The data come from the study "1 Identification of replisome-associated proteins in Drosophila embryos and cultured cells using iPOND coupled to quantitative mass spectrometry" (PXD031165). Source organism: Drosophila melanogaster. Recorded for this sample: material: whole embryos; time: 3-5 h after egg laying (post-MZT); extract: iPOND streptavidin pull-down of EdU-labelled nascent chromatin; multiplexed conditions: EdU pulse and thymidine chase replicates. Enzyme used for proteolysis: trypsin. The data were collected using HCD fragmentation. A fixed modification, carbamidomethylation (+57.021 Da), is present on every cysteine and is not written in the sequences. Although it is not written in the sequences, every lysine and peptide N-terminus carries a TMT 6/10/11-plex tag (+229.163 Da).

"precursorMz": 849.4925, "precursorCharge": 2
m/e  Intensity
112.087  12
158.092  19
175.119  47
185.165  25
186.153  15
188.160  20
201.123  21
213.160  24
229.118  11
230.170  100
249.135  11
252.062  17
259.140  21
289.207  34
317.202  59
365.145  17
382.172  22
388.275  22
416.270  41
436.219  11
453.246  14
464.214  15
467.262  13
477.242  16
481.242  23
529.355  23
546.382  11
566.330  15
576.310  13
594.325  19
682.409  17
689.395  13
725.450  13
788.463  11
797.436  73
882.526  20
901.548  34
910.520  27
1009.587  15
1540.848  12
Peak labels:
175.119 y1 +R
477.242 y5
576.310 y6 +V
689.395 y7 +L
788.463 y8 +V
901.548 y9 +I
317.202 b1 +S
416.270 b2 +V
529.355 b3 +I
682.409 b4 +H[Oxidation]
797.436 b5 +D
910.520 b6 +I
1009.587 b7 +V
158.092 y1-NH3
259.140 y2-NH3
289.207 a1
388.275 a2
882.526 a6
185.165 int(VI-CO)
201.123 int(DI-CO)
213.160 int(VI)
229.118 int(DI)
382.172 int(IH[Oxidation]D)
481.242 int(VIH[Oxidation]D)
112.087 R-NH3 immonium
230.170 intact tag
Match: SVIH[Oxidation]DIVLVGGSTR, 0.90
Mods: oxidation on H4
Molecular formula: C71[13C]4H129N20[15N]O23
Calculated mass: 1696.9675 Da
Mass error: +1.7 ppm
From protein: Heat shock 70 kDa protein cognate 4 (Hsc70-4, P11147)
Protein positions: 329-342
Protein's organism: Drosophila melanogaster